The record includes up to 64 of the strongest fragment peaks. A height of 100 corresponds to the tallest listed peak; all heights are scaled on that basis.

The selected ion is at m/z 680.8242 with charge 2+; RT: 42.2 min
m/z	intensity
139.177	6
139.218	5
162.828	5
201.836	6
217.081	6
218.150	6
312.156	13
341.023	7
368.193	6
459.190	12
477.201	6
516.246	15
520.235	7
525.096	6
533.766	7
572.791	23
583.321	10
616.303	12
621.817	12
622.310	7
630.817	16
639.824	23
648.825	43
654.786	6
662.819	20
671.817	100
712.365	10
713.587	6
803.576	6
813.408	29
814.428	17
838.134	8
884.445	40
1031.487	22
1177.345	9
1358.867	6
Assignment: ESLM[+15.9949]ATEK[+100.0160]HAK
Match confidence: 0.95
Chemical formula: C56H93N15O22S
Precursor error: -0.1 ppm
Backbone bonds with an ion: 8 of 10
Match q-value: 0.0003
Protein's organism: Saccharomyces cerevisiae
Neutral mass: 1359.634 Da
Stretches of unproven order: K8-H9, A10-K11
Annotated peaks:
* 217.081 = b2
* 218.150 = y2
* 312.156 = b3-18
* 459.190 = b4-18
* 477.201 = b4
* 516.246 = y8^2
* 572.791 = y9^2
* 583.321 = y4
* 616.303 = y10^2
* 648.825 = parent-64^2
* 671.817 = parent-18^2
* 712.365 = y5
* 813.408 = y6
* 884.445 = y7
* 1031.487 = y8

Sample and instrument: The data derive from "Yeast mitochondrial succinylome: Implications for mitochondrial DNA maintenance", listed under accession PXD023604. Organism of origin: Saccharomyces cerevisiae. The study maps lysine succinylation of proteins in purified mitochondria of Saccharomyces cerevisiae. Mitoplasts from wild type and an LSC1 deletion strain (succinyl-CoA ligase subunit) were analysed in biological triplicates, with anti-succinyllysine enrichment and a protein background aliquot. Mitoplast proteins acetone-precipitated, reduced, alkylated, trypsin-digested, oxidised with H2O2, C18 SPE; 5% kept for protein background, 95% enriched with anti-succinyllysine antibody resin; LC-MS/MS on LTQ Orbitrap Elite. The sample: material: mitochondria (mitoplasts); genotype: wild type; extract: anti-succinyllysine enrichment. Enzymatic digestion was performed using trypsin. Precursors were fragmented using HCD; instrument: LTQ Orbitrap Elite.